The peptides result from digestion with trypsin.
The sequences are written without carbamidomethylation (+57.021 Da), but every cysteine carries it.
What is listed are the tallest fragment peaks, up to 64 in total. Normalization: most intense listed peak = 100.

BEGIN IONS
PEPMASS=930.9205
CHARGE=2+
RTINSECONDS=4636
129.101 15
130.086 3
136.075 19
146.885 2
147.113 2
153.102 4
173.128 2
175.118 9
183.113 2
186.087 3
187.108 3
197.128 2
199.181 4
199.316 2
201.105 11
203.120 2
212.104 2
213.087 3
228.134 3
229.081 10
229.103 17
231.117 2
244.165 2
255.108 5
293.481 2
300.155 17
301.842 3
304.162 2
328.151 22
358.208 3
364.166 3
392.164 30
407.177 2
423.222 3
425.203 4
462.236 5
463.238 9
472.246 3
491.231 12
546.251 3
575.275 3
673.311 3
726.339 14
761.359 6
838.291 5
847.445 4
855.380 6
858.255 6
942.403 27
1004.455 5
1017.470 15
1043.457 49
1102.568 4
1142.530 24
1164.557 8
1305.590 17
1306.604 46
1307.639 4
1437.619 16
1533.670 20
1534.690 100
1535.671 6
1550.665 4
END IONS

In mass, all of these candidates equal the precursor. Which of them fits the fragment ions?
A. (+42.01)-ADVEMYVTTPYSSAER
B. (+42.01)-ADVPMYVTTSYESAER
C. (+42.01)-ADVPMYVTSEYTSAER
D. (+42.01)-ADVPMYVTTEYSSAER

Candidate C. The matched b and y ions number 6 for A, 11 for B, 13 for C and 11 for D.

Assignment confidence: very high
What each peak is:
ion	m/z
imm Y	136.075
y1	175.118
b2	229.081
a3	300.155
y2	304.162
b3	328.151
internal PMY	392.164
b4	425.203
y4	462.236
internal VPMY	491.231
y5-NH3	546.251
y6	726.339
y7	855.380
y8	942.403
y9	1043.457
y10	1142.530
y11	1305.590
y13	1533.670